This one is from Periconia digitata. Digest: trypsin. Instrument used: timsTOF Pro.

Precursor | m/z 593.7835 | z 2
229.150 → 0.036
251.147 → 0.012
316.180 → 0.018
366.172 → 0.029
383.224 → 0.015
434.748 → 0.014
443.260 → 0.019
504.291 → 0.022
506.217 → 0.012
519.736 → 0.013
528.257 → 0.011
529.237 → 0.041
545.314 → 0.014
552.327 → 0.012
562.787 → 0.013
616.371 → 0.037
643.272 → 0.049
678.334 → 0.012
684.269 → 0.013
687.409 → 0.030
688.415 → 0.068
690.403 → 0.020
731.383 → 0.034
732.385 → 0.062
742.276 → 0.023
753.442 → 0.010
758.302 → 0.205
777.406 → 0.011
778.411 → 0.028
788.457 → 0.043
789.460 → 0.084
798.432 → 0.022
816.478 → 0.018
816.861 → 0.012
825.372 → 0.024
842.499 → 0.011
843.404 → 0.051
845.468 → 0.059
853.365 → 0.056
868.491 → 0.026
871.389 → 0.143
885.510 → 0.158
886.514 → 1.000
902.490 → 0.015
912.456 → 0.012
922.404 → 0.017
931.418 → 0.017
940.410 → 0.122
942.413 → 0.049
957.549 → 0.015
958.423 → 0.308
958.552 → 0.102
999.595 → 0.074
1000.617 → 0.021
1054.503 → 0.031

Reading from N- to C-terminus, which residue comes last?
Leucine or isoleucine (L/I).

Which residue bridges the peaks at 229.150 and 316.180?
With a residue mass of 87.032, serine (S) matches the gap of 87.030.

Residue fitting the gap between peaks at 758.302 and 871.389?
The gap equals 113.087 and corresponds to leucine or isoleucine (L/I), which has a residue mass of 113.084.

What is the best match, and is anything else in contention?
  DHLYNDISPL 0.99

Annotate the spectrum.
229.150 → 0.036 y2+
251.147 → 0.012 none
316.180 → 0.018 y3+
366.172 → 0.029 b3+
383.224 → 0.015 none
434.748 → 0.014 none
443.260 → 0.019 none
504.291 → 0.022 none
506.217 → 0.012 internal LYND
519.736 → 0.013 b9-NH3++
528.257 → 0.011 none
529.237 → 0.041 b4+
545.314 → 0.014 none
552.327 → 0.012 none
562.787 → 0.013 none
616.371 → 0.037 none
643.272 → 0.049 b5+
678.334 → 0.012 none
684.269 → 0.013 none
687.409 → 0.030 none
688.415 → 0.068 none
690.403 → 0.020 none
731.383 → 0.034 none
732.385 → 0.062 none
742.276 → 0.023 none
753.442 → 0.010 none
758.302 → 0.205 b6+
777.406 → 0.011 none
778.411 → 0.028 none
788.457 → 0.043 none
789.460 → 0.084 none
798.432 → 0.022 none
816.478 → 0.018 none
816.861 → 0.012 none
825.372 → 0.024 none
842.499 → 0.011 none
843.404 → 0.051 none
845.468 → 0.059 none
853.365 → 0.056 b7-H2O+
868.491 → 0.026 none
871.389 → 0.143 b7+
885.510 → 0.158 none
886.514 → 1.000 none
902.490 → 0.015 none
912.456 → 0.012 none
922.404 → 0.017 none
931.418 → 0.017 none
940.410 → 0.122 b8-H2O+
942.413 → 0.049 none
957.549 → 0.015 none
958.423 → 0.308 b8+
958.552 → 0.102 none
999.595 → 0.074 none
1000.617 → 0.021 none
1054.503 → 0.031 y9-NH3+

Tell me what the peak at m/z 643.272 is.
The ion b5+ gives the peak at m/z 643.272; it corresponds to the first 5 residues (DHLYN), charge 1+.

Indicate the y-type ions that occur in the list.
y2 and y3.